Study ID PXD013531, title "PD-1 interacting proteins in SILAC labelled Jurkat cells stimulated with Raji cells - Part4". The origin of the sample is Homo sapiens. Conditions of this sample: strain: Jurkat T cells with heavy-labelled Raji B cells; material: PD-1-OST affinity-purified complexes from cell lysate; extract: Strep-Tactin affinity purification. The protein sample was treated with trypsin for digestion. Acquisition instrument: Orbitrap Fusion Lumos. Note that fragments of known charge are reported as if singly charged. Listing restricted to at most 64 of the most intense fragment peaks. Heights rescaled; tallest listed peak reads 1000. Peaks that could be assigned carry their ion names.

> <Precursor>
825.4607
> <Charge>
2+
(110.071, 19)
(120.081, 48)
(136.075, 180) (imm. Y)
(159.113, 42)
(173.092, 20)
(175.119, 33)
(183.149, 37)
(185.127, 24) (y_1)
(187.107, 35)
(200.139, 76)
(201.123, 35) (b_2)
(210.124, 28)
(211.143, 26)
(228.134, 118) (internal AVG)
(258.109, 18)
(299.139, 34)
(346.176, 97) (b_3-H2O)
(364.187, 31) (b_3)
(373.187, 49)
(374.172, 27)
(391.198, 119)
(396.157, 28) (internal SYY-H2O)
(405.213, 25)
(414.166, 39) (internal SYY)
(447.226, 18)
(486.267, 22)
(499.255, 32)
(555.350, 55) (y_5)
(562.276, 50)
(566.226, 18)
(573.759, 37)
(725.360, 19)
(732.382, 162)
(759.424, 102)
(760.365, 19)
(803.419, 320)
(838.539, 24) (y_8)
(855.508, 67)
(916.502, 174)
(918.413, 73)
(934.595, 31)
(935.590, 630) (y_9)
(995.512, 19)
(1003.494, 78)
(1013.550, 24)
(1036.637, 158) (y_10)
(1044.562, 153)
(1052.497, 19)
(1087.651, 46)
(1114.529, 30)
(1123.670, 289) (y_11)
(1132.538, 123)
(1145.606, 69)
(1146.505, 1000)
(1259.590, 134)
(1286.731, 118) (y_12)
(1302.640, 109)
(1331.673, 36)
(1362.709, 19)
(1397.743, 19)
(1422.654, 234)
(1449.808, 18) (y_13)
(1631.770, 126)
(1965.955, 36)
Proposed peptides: {"ISYYSTPIAVGTVIR[Label:13C(6)15N(4)]": "99%"}
Modifications: a heavy SILAC label on R15
Molecular formula: C70[13C]6H122N14[15N]4O22
Calculated mass: 1648.9064 Da
Mass error: +0.3 ppm
Intensity explained: 31%
Protein match: Complement receptor type 2 (CR2, P20023)